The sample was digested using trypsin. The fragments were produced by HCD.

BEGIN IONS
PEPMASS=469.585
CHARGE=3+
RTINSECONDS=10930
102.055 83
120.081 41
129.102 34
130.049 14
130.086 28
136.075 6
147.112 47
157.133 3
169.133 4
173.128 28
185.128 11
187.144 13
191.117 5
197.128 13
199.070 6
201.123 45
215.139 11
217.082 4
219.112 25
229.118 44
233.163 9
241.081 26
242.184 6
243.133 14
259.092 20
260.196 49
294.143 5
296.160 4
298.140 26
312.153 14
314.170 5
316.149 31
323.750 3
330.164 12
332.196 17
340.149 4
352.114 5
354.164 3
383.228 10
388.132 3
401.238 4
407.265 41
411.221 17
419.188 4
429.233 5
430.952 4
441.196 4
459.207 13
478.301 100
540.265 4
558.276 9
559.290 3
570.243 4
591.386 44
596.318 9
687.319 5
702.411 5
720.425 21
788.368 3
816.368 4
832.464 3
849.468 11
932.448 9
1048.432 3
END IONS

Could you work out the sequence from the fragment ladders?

The precursor's neutral mass is 1405.733 Da, given m/z 469.585 and charge 3+.

The y series is read from the C-terminus and starts from water plus a proton (19.018):
y1 147.112: +128.094 = K
y2 260.196: +113.084 = L/I
y3 407.265: +147.069 = F
y4 478.301: +71.036 = A
y5 591.386: +113.085 = L/I
y6 720.425: +129.039 = E
y7 849.468: +129.043 = E
From the final y ion to the full peptide (MH+): 557.27 = a gap, left open

b ladder, starting at 1.007 for a proton, read from the N-terminus:
b2 229.118: +228.111 = a mass that would fit D + L/I, or E + V, or M + P
b3 316.149: +87.031 = S
b4 429.233: +113.084 = L/I
b5 558.276: +129.043 = tentatively E
b6 687.319: +129.043 = E
b7 816.368: +129.049 = E

Result: <228.111>SL<129.043>EELAFLK, incomplete where a mass is shown. Any L could be I.

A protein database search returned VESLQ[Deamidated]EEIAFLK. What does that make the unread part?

228.111 = VE (calculated 228.111)
129.043 = Q[Deamidated] (calculated 129.043)
Peptide mass: 1405.734 Da (calculated).

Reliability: secure
Peak assignments: 102.055 imm E, 120.081 imm F, 129.102 y1-H2O, 130.086 y1-NH3, 147.112 y1, 157.133 int(IA-CO), 185.128 int(IA), 191.117 int(AF-CO), 199.070 int(ES-H2O), 201.123 a2, 215.139 int(LQ[Deamidated]-CO), 217.082 int(ES), 219.112 int(AF), 229.118 b2, 241.081 int(Q[Deamidated]E-H2O), 242.184 y2-H2O, 243.133 int(LQ[Deamidated]), 259.092 int(Q[Deamidated]E), 260.196 y2, 296.160 int(EIA-H2O), 298.140 b3-H2O, 312.153 int(ESL-H2O), 314.170 int(EIA), 316.149 b3, 330.164 int(ESL), 332.196 int(IAF), 388.132 int(Q[Deamidated]EE), 401.238 a4, 407.265 y3, 411.221 b4-H2O, 429.233 b4, 459.207 int(ESLQ[Deamidated]), 478.301 y4, 540.265 b5-H2O, 558.276 b5, 591.386 y5, 687.319 b6, 702.411 y6-H2O, 720.425 y6, 788.368 a7, 816.368 b7, 849.468 y7